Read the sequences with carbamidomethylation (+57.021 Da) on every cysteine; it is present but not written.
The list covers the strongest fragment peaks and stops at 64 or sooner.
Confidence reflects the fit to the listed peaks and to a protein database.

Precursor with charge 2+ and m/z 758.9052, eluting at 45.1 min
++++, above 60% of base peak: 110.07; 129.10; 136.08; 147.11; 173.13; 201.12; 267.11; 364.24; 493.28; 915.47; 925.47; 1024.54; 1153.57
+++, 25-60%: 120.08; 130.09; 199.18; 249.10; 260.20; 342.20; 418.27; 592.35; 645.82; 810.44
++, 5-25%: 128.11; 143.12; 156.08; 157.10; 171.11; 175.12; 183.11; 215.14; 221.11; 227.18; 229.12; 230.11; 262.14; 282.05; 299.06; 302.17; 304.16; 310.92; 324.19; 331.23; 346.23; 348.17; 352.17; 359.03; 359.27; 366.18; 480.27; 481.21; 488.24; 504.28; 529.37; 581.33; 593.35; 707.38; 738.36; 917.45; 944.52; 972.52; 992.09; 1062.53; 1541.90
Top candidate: LLHEVDTQYSALK
Match confidence: 99%
Modifications: none | Molecular formula: C68H109N17O22 | Bonds covered: 10 of 12 | Organism: Homo sapiens | Measured neutral mass: 1515.796 Da | Order taken from the database: T7-Q8
Fragment assignments:
110.07 → H immonium
129.10 → y1-H2O
130.09 → y1-NH3
136.08 → Y immonium
147.11 → y1
199.18 → a2
201.12 → int(EV-CO)
227.18 → b2
229.12 → int(EV)
230.11 → int(TQ)
249.10 → int(HE-H2O)
260.20 → y2
267.11 → int(HE)
331.23 → y3
346.23 → b3-H2O
348.17 → int(HEV-H2O)
364.24 → b3
366.18 → int(HEV)
418.27 → y4
481.21 → int(HEVD)
493.28 → b4
581.33 → y5
592.35 → b5
645.82 → y11 2+
707.38 → b6
810.44 → y7
925.47 → y8
1024.54 → y9
1153.57 → y10

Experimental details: Sample species: Homo sapiens. MS/MS fragmentation: HCD.